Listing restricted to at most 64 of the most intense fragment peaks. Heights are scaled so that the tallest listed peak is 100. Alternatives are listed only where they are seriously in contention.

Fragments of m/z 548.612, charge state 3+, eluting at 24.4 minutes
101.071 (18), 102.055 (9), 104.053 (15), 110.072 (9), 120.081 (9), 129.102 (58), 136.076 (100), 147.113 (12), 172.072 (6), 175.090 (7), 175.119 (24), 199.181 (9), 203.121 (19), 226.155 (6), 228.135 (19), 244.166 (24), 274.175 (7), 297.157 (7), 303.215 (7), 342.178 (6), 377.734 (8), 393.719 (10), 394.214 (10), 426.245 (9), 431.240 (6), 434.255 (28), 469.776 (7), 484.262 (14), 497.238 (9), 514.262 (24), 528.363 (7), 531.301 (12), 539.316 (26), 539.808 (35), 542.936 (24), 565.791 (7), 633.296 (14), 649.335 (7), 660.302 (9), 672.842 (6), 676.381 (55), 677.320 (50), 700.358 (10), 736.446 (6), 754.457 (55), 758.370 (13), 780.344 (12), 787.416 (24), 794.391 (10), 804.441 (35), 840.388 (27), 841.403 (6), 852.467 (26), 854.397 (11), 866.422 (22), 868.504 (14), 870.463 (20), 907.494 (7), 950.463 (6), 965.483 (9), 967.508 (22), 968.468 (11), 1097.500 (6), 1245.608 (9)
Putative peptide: KGNVDYYQELMKR [very strong]
Formula: C72H114N20O22S | Calculated monoisotopic mass: 1642.8137 Da | Matched intensity: 52% | Bond coverage: 11 of 12 | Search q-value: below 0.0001 | Source protein: Carboxyl-terminal protease (Celly_1596, F0RA76) | Protein's organism: Cellulophaga lytica
Fragment annotation:
101.071 → Q immonium
102.055 → E immonium
104.053 → M immonium
136.076 → Y immonium
172.072 → internal GN
175.119 → y1+
274.175 → y4++
303.215 → y2+
393.719 → y6-H2O++
394.214 → y6-NH3++
434.255 → y3+
484.262 → y7++
497.238 → b5-NH3+
514.262 → b5+
542.936 → precursor-NH3+++
565.791 → y8++
649.335 → a6+
660.302 → b6-NH3+
672.842 → y10++
676.381 → y5+
677.320 → b6+
758.370 → y12++
787.416 → y6-NH3+
804.441 → y6+
840.388 → b7+
950.463 → y7-NH3+
967.508 → y7+
1097.500 → b9+
1245.608 → y9+

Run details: The study's record names Cellulophaga lytica and Pseudosulfitobacter pseudonitzschiae. Sample conditions: material: cells from agar colonies; medium: RMAR agar (1.2% agar). Digestion of the proteins employed trypsin. Acquisition: HCD on Orbitrap Exploris 480.